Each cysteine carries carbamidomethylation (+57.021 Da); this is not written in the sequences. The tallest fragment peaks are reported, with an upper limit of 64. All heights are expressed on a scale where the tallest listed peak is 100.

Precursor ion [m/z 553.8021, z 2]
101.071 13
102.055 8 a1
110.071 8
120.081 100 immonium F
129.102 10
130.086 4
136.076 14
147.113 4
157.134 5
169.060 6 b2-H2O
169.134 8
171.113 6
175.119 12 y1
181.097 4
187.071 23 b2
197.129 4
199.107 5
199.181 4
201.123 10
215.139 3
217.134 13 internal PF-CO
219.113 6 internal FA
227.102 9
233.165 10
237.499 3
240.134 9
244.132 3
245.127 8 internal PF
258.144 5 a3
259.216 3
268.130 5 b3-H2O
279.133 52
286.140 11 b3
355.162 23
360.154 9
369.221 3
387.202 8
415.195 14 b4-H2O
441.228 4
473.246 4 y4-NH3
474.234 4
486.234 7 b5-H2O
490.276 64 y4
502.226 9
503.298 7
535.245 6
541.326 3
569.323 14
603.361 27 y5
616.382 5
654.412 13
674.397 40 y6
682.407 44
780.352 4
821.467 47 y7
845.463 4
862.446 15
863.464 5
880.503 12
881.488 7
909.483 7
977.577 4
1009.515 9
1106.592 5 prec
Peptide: EGVFALPFAR
Estimated confidence: 99%
Modified residues: none; Chemical formula: C53H79N13O13; Error: -2.2 ppm; Matched intensity: 49%; Cleavages seen: 6 of 9; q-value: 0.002; Observed mass: 1105.590 Da

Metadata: Digest: trypsin. The measurements used Orbitrap Exploris 480 as the mass spectrometer and HCD for fragmentation.